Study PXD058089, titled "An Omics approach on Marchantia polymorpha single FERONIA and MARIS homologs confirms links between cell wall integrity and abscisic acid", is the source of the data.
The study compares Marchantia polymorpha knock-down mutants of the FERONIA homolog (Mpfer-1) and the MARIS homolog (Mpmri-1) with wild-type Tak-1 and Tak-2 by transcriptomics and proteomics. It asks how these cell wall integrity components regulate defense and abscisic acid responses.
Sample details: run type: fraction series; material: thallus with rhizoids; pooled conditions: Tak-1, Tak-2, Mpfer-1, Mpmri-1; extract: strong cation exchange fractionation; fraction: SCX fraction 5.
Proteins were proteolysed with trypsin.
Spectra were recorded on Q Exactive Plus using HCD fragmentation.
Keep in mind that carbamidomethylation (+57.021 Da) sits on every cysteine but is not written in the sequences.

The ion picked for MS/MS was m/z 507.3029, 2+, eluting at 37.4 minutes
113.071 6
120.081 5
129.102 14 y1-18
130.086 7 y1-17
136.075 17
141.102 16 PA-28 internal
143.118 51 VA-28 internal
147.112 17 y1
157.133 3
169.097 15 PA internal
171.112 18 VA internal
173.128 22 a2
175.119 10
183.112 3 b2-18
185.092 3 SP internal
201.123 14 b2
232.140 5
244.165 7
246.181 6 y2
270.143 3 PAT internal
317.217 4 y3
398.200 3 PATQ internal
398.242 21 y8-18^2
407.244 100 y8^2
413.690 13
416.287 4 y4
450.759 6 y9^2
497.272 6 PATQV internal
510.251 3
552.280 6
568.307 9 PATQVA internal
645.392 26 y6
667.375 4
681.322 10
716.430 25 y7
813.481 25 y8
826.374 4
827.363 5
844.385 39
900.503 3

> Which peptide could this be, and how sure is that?
LSPATQVAVK
Estimated confidence: almost certain, 99%
Other possibilities: none close

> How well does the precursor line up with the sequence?
Calc. m/z 507.3031, error -0.4 ppm.

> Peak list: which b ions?
b2.

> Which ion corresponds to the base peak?
m/z 407.244 is identified as y8^2, representing the last 8 residues (PATQVAVK), charge 2+.

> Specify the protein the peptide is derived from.
TOG domain-containing protein (AXG93_1440s1130, A0A176W1X6), residues 97 to 106.